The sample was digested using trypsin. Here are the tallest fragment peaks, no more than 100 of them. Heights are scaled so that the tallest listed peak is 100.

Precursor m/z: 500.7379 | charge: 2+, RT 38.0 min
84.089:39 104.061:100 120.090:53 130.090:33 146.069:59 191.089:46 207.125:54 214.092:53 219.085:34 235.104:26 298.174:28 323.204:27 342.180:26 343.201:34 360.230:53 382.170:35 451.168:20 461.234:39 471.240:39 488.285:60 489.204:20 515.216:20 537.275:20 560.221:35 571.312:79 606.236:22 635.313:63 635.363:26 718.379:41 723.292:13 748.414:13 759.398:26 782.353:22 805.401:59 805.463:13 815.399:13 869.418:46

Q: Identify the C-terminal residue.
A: Lysine, i.e. K.

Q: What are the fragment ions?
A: 343.20 -> y(3)-NH3, 360.23 -> y(3), 488.29 -> y(4), 635.31 -> y(5), 869.42 -> y(7)

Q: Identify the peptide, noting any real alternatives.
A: MSFM[Oxidation]QNVK (0.99)

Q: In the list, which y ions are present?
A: y3, y4, y5 and y7.

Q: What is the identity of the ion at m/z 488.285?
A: Ion y(4) is the peak at m/z 488.285: the last 4 residues (QNVK), charge 1+.

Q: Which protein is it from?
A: Phosphoglycerate kinase (pgk, P56154, Helicobacter pylori), residues 5 to 12.